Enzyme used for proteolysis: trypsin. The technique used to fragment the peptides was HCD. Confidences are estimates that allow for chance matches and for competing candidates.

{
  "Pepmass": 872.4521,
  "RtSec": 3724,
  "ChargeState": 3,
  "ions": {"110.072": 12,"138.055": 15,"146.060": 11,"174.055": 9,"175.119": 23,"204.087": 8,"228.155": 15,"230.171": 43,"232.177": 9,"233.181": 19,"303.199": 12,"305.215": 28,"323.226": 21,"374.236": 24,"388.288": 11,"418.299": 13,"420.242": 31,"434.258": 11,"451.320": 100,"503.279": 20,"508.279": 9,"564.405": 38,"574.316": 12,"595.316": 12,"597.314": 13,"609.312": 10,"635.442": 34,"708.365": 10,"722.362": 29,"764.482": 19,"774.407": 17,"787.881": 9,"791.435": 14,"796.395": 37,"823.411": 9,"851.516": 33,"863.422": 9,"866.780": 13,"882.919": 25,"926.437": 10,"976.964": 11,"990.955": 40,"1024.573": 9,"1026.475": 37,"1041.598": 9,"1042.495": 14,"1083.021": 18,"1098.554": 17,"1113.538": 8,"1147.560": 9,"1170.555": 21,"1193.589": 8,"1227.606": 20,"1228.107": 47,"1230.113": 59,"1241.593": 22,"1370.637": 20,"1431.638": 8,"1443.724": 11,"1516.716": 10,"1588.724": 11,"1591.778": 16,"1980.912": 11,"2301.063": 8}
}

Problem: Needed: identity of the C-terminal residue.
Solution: Lysine (K)

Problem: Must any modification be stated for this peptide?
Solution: Yes. Modification list: a TMTpro tag on the N-terminus, oxidation to kynurenine on W13 and a TMTpro tag on K18.

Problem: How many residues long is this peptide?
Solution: 18 residues long.

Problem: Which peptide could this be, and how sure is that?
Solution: [TMTpro]-DNTRPGANSPEMW[Trp->Kynurenin]SEAIK[TMTpro] (0.90)

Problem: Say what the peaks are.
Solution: 305.22 -> cleaved tag, 374.24 -> y4-17^2+, 420.24 -> b1, 451.32 -> y1, 564.41 -> y2, 609.31 -> b9^2+, 635.44 -> y3, 722.36 -> b11^2+, 764.48 -> y4, 774.41 -> b4-17, 787.88 -> b12^2+, 791.44 -> b4, 851.52 -> y5, 866.78 -> parent-17^3+, 882.92 -> b13^2+, 926.44 -> b14^2+, 990.96 -> b15^2+, 1024.57 -> y6-17, 1026.48 -> b16^2+, 1041.60 -> y6, 1083.02 -> b17^2+, 1098.55 -> y17^2+, 1443.72 -> b11, 1980.91 -> b15

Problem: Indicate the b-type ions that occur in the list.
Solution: b1, b4, b9, b11, b12, b13, b14, b15, b16 and b17.

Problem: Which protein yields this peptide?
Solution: ATP-dependent RNA helicase DDX1 (DDX1, Q92499, Homo sapiens), residues 473 to 490.